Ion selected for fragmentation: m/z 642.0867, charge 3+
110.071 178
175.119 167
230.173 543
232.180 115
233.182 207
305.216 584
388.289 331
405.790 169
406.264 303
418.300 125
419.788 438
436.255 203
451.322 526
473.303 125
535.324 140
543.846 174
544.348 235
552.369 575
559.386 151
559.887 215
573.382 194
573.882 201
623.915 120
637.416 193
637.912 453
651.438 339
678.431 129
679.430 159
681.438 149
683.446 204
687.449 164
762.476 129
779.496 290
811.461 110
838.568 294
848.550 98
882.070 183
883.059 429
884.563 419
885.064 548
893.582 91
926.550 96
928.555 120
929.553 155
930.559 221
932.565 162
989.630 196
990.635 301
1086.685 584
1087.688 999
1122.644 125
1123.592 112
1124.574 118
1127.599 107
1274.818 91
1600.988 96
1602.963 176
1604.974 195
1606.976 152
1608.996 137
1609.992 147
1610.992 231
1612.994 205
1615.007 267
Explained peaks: {"y(1)+ +K(+304.21)": 451.322, "y(2)+ +T": 552.369, "y(3)+ +V": 651.438, "y(4)+ +Q": 779.496, "y(6)+ +PL": 989.630, "y(7)+ +P": 1086.685, "y(7)++": 543.846, "b(1)+ +(+304.21)-T": 406.264, "b(2)+ +K(+304.21)": 838.568, "b(2)++": 419.788, "b(5)++ +PPL": 573.382, "b(6)++ +Q": 637.416, "y(4)-NH3+": 762.476, "b(7)-NH3++": 678.431, "int. PPLQ": 436.255, "int. PPLQV": 535.324, "cleaved tag": 305.216, "y(7)++ 13C": 544.348, "b(5)++ 13C": 573.882}
Candidate peptides:
* (+304.21)-TK(+304.21)PPLQVTK(+304.21) - near certain
PTMs: a TMTpro tag on the N-terminus, a TMTpro tag on K2 and a TMTpro tag on K9
Elemental formula: C70[13C]21H157N15[15N]6O22
Theoretical neutral mass: 1923.2339 Da
Explained intensity: 37%
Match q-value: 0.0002
Protein: Cyclin-dependent kinase 13 (CDK13, Q14004)
Location: 539-547
Stretches of unproven order: P4-L5

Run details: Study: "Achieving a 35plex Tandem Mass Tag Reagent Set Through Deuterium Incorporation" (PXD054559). The sample is from Homo sapiens. Sample conditions: material: cells. Enzyme: trypsin. The technique used to fragment the peptides was HCD.